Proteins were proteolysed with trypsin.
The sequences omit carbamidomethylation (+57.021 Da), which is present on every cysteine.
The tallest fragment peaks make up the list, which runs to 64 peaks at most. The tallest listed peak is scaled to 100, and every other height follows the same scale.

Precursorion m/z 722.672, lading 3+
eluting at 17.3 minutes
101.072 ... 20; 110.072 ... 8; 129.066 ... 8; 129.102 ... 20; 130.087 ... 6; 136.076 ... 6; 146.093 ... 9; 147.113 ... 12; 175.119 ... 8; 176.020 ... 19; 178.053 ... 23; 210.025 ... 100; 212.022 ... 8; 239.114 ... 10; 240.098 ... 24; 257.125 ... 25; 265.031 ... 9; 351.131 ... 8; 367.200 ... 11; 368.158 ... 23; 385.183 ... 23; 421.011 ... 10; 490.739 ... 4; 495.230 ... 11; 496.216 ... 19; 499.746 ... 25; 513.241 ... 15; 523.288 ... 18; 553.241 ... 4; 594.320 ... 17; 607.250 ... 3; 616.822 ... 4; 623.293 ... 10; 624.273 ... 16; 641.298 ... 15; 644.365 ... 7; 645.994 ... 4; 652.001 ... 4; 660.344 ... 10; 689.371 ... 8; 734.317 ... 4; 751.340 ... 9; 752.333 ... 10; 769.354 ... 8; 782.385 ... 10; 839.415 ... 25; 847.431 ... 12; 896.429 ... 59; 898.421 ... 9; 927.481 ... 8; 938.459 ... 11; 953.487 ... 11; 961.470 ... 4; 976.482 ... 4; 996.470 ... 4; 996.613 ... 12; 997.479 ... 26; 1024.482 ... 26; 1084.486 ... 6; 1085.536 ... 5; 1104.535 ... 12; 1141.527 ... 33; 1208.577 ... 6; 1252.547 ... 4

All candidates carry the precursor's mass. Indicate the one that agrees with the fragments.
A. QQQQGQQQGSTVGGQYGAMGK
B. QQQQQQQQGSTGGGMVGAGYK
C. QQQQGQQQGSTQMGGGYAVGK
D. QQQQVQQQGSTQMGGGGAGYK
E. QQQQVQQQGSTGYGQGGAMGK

Option B, QQQQQQQQGSTGGGMVGAGYK. For the b and y ions, the match counts are 4 for A, 13 for B, 6 for C, 6 for D and 5 for E.

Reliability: almost certain
Fragment assignments: 101.072 -> a1; 129.066 -> GA internal; 129.102 -> y1-H2O; 130.087 -> y1-NH3; 136.076 -> Y immonium; 147.113 -> y1; 239.114 -> b2-H2O; 240.098 -> b2-NH3; 257.125 -> b2; 367.200 -> y3; 368.158 -> b3-NH3; 385.183 -> b3; 495.230 -> b4-H2O; 496.216 -> b4-NH3; 513.241 -> b4; 594.320 -> y6; 623.293 -> b5-H2O; 624.273 -> b5-NH3; 641.298 -> b5; 751.340 -> b6-H2O; 752.333 -> b6-NH3; 769.354 -> b6; 782.385 -> y8; 839.415 -> y9; 896.429 -> y10; 997.479 -> y11; 1141.527 -> y13